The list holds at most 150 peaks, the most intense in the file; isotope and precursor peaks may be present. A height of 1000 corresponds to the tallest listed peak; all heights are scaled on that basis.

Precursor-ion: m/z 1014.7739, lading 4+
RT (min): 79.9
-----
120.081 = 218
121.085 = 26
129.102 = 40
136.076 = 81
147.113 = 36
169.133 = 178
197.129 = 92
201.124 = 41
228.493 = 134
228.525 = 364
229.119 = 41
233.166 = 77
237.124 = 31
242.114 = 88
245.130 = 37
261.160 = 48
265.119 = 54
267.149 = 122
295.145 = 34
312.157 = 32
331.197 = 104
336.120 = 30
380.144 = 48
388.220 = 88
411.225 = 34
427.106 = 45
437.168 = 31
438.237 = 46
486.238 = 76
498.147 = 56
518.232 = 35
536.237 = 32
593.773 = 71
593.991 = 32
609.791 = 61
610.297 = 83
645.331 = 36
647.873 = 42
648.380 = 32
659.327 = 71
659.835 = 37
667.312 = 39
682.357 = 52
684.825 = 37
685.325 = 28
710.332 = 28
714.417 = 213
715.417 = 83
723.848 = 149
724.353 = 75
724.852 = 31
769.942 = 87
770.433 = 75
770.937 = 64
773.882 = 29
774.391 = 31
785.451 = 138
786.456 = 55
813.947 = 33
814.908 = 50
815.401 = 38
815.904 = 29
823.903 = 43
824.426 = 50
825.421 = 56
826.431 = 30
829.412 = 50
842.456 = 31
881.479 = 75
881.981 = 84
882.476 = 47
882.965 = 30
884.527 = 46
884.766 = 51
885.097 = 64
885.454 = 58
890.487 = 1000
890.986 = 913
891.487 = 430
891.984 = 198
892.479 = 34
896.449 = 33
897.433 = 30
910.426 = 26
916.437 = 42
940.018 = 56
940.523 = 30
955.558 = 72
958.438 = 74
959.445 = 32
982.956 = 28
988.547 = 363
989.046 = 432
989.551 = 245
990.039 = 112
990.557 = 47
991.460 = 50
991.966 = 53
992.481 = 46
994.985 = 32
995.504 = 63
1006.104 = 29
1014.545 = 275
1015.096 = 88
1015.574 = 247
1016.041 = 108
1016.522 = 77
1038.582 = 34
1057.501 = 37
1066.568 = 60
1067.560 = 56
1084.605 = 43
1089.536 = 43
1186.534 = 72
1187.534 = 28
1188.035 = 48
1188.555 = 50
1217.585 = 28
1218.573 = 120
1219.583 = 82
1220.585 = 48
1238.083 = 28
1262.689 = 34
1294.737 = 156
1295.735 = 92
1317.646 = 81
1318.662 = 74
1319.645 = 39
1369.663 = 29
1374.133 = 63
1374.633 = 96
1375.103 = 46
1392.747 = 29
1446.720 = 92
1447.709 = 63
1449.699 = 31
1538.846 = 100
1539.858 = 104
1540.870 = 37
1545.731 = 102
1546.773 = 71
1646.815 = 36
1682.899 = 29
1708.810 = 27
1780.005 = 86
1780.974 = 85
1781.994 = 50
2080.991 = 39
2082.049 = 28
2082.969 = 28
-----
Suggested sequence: FLPREEGPYEVEVTYDGVPVPGSPFPLEAVAPTK[+57.0215]PSK
Confidence: medium
Competing matches: none close
Assignments:
| m/z | ion |
|---|---|
| 147.113 | y1 |
| 331.197 | y3 |
| 714.417 | y6 |
| 785.451 | y7 |
| 884.527 | y8 |
| 955.558 | y9 |
| 1084.605 | y10 |
| 1294.737 | y12 |
| 647.873 | y12²⁺ |
| 1538.846 | y14 |
| 769.942 | y14²⁺ |
| 1682.899 | y16 |
| 890.487 | y17²⁺ |
| 593.991 | y17³⁺ |
| 940.018 | y18²⁺ |
| 988.547 | y19²⁺ |
| 261.160 | b2 |
| 829.412 | b7 |
| 1089.536 | b9 |
| 1218.573 | b10 |
| 609.791 | b10²⁺ |
| 1317.646 | b11 |
| 659.327 | b11²⁺ |
| 723.848 | b12²⁺ |
| 1646.815 | b14 |
| 823.903 | b14²⁺ |
| 991.460 | b17²⁺ |
| 2080.991 | b18 |
| 129.102 | y1-H2O |
| 881.479 | y17-H2O²⁺ |
| 814.908 | b14-H2O²⁺ |
| 982.956 | b17-NH3²⁺ |
| 233.166 | a2 |
| 169.133 | internal-VP-CO |
| 197.129 | internal-VP |
| 201.124 | internal-VT |
| 229.119 | internal-EV |
| 237.124 | internal-TY-CO |
| 242.114 | internal-PGS |
| 245.130 | internal-PF |
| 265.119 | internal-TY |
| 336.120 | internal-YDG |
| 380.144 | internal-TYD |
| 411.225 | internal-PLEA |
| 437.168 | internal-TYDG |
| 438.237 | internal-PVPGS |
| 486.238 | internal-PGSPF |
| 120.081 | Imm-F |
| 136.076 | Imm-Y |
| 121.085 | Imm-F iso1 |
| 610.297 | b10²⁺ iso1 |
| 648.380 | y12²⁺ iso1 |
| 659.835 | b11²⁺ iso1 |
| 715.417 | y6 iso1 |
| 724.353 | b12²⁺ iso1 |
| 724.852 | b12²⁺ iso2 |
| 786.456 | y7 iso1 |
| 881.981 | y17-H2O²⁺ iso1 |
| 882.476 | y17-H2O²⁺ iso2 |
| 890.986 | y17²⁺ iso1 |
| 891.487 | y17²⁺ iso2 |
| 891.984 | y17²⁺ iso3 |
| 940.523 | y18²⁺ iso1 |
| 989.046 | y19²⁺ iso1 |
| 989.551 | y19²⁺ iso2 |
| 991.966 | b17²⁺ iso1 |
| 1219.583 | b10 iso1 |
| 1220.585 | b10 iso2 |
| 1295.735 | y12 iso1 |
| 1539.858 | y14 iso1 |
| 1540.870 | y14 iso2 |

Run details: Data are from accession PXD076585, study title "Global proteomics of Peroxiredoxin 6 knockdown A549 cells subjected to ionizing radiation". The sample derives from Homo sapiens. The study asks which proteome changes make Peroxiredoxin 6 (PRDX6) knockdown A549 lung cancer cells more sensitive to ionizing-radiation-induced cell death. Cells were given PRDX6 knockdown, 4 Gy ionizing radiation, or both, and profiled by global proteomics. Sample conditions: strain: A549; material: cells. Protein digestion was performed with trypsin. Instrument: Orbitrap Exploris 480 (fragmentation by HCD).